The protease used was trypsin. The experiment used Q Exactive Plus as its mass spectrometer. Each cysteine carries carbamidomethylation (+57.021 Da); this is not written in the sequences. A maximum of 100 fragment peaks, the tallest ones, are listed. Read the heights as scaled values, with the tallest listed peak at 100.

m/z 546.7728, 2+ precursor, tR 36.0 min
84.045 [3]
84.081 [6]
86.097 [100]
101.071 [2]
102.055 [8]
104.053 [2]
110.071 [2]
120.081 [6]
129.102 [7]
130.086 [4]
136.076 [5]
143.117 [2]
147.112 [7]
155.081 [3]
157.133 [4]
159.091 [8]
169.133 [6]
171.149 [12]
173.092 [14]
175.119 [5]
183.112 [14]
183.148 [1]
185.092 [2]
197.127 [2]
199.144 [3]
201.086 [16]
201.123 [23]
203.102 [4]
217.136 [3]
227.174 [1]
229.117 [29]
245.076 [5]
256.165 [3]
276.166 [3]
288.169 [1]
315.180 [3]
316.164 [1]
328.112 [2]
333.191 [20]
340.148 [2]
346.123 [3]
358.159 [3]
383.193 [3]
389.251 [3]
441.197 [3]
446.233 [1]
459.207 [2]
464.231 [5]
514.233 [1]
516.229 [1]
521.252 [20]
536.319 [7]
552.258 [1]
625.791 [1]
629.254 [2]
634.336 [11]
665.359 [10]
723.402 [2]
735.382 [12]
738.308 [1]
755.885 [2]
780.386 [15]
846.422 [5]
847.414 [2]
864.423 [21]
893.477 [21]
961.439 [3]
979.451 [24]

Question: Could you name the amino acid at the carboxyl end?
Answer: Lysine [K].

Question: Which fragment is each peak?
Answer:
147.112 → y1
333.191 → y2
464.231 → y3
521.252 → y4
634.336 → y5
735.382 → y6
864.423 → y7
979.451 → y8
229.117 → b2
358.159 → b3
459.207 → b4
129.102 → y1-H2O
130.086 → y1-NH3
315.180 → y2-H2O
316.164 → y2-NH3
846.422 → y7-H2O
961.439 → y8-H2O
340.148 → b3-H2O
441.197 → b4-H2O
201.123 → a2
245.076 → internal DE
328.112 → internal DET-H2O
346.123 → internal DET
84.045 → imm E-H2O
84.081 → imm K-NH3
86.097 → imm L/I
102.055 → imm E
104.053 → imm M
159.091 → imm W

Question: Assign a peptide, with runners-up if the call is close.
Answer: LDETLGMWK - near certain, 99%

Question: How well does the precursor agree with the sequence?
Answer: m/z calculated: 546.7733. Resulting error: -1.0 ppm.

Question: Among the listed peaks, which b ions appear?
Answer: b2, b3 and b4.